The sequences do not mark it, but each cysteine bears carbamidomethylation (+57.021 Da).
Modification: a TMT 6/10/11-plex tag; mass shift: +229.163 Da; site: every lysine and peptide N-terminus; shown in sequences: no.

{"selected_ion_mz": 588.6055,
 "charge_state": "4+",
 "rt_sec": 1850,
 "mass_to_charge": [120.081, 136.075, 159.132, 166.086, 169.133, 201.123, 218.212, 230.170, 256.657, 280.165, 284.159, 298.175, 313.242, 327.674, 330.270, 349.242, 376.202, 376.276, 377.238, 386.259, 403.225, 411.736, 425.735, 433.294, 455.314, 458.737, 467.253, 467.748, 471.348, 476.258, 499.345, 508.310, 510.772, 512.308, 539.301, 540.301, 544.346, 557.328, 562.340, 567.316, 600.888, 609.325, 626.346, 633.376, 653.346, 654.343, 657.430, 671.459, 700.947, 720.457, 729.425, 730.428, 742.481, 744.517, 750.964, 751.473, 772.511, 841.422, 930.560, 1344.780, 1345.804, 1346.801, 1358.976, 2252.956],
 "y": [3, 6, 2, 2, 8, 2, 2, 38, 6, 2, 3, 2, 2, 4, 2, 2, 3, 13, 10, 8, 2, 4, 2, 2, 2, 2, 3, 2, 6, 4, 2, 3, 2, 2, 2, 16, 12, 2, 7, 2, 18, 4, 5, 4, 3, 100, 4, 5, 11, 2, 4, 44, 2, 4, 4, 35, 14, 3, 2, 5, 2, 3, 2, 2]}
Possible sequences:
1. FYNPVTSLLKPAGEK (confidence 99%)
PTMs: only the fixed ones; Elemental formula: C102[13C]12H182N21[15N]3O28; Monoisotopic mass: 2350.3869 Da; Mass error: +2.5 ppm; Intensity explained: 72%; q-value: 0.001; Organism: Gallus gallus; Observed mass: 2350.393 Da
Fragment matches:
* 120.081 = imm F
* 136.075 = imm Y
* 201.123 = int. VT
* 230.170 = intact tag
* 280.165 = int. PVT-H2O
* 298.175 = int. PVT
* 349.242 = a1
* 376.276 = y1
* 377.238 = b1
* 455.314 = int. KP
* 471.348 = int. LK
* 512.308 = a2
* 540.301 = b2
* 544.346 = y6++
* 562.340 = y3
* 600.888 = y7++
* 626.346 = a3
* 633.376 = y4
* 654.343 = b3
* 657.430 = y8++
* 700.947 = y9++
* 730.428 = y5
* 751.473 = y10++

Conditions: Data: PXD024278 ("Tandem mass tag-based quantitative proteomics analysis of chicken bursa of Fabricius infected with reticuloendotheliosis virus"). Sample species: Gallus gallus. Sample conditions: strain: specific-pathogen-free chicken; material: bursa of Fabricius; fraction: 8. The peptides result from digestion with trypsin. Mass spectrometer Q Exactive Plus, fragmentation HCD.